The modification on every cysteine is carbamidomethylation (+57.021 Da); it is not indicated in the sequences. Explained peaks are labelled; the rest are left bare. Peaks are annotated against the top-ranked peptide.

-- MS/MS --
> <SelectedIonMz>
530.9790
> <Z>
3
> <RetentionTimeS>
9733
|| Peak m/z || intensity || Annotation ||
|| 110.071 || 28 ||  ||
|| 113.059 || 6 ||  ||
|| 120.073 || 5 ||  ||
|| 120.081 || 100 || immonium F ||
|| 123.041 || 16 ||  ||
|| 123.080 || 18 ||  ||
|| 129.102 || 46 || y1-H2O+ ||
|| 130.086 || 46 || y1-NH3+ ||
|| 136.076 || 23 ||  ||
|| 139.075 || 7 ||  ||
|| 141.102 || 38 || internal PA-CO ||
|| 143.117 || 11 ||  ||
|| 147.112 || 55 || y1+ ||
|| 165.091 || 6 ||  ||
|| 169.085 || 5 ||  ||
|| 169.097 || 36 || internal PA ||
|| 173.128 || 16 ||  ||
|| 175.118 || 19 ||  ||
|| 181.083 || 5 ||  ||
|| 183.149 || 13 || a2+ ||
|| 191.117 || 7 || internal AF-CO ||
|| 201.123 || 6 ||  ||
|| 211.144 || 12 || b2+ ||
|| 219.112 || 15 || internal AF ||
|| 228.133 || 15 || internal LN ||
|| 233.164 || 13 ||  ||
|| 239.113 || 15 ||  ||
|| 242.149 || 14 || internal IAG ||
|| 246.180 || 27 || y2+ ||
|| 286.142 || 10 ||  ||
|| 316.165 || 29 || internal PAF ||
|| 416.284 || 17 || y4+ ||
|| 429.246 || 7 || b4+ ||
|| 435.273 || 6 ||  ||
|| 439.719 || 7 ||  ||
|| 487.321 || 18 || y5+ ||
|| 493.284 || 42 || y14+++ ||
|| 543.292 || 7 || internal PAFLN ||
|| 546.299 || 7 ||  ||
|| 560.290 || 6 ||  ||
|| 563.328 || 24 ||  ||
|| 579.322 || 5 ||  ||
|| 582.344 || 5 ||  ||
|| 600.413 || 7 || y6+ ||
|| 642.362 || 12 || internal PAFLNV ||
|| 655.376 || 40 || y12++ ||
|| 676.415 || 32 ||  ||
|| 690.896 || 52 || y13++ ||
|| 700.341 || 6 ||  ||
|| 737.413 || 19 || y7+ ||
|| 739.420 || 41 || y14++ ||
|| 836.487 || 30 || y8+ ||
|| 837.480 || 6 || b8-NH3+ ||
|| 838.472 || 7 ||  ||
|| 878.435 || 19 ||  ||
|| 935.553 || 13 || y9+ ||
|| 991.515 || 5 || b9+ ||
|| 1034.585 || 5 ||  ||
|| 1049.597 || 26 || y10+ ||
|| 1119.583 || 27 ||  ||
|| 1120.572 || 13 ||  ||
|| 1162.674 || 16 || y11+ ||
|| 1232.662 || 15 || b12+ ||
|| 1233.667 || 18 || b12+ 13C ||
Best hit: IPAFLNVVDIAGLVK plus a sodium ion in place of a proton (+21.982 Da), site not determined
Certainty: 90%
From protein: Obg-like ATPase 1 (Ola1, Q9CZ30)

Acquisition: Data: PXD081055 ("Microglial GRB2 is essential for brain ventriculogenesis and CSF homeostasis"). Sample species: Mus musculus. The sample: material: whole brain; genotype: microglia-specific Grb2 knockout (Cx3cr1-Cre Grb2 fl/fl); health: hydrocephalus. Digestion: trypsin. Mass spectrometer: Q Exactive Plus. Fragmentation method: HCD.